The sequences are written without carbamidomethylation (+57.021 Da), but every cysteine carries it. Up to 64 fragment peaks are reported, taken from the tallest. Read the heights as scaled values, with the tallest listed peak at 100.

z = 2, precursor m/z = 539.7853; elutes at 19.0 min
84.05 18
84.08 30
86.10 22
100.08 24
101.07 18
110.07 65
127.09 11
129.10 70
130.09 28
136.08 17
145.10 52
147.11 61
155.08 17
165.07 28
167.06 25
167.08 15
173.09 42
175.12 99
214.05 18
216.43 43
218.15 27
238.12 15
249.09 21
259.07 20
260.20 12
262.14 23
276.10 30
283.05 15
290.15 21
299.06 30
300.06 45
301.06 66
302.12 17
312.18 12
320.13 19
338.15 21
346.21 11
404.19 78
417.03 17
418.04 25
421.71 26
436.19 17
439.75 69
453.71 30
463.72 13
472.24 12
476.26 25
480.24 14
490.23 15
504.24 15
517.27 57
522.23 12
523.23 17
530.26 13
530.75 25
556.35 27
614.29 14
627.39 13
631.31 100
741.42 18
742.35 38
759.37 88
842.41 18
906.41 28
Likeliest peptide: AEHNAPLQAK (confidence 0.99)
Formula: C46H75N15O15
Intensity explained: 30%
Bond coverage: 7 of 9
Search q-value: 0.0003
Protein: Xyloside xylosyltransferase 1 (Xxylt1, Q3U4G3)
Position in protein: 107-116
Observed mass: 1077.556 Da
Order not fixed by the main ion series: A1-E2, P6-L7
Interpreted peaks: 84.05 imm. E-H2O, 84.08 imm. K-NH3, 86.10 imm. L/I, 101.07 imm. Q, 110.07 imm. H, 129.10 y1-H2O, 130.09 y1-NH3, 147.11 y1, 173.09 a2, 218.15 y2, 320.13 b3-H2O, 338.15 b3, 346.21 y3, 439.75 y8^2, 523.23 b5, 556.35 y5, 627.39 y6, 741.42 y7
Probably mixed in: ATM[Oxidation]QNLNDR (2+), giving 175.12 y1, 290.15 y2, 404.19 y3, 517.27 y4, 631.31 y5, 759.37 y6, 906.41 y7

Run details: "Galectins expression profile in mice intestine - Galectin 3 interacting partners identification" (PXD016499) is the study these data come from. The sample was prepared from Mus musculus. Sample details: strain: C57BL/6; material: jejunum enterocytes. The protease used was trypsin. The data were collected using HCD fragmentation.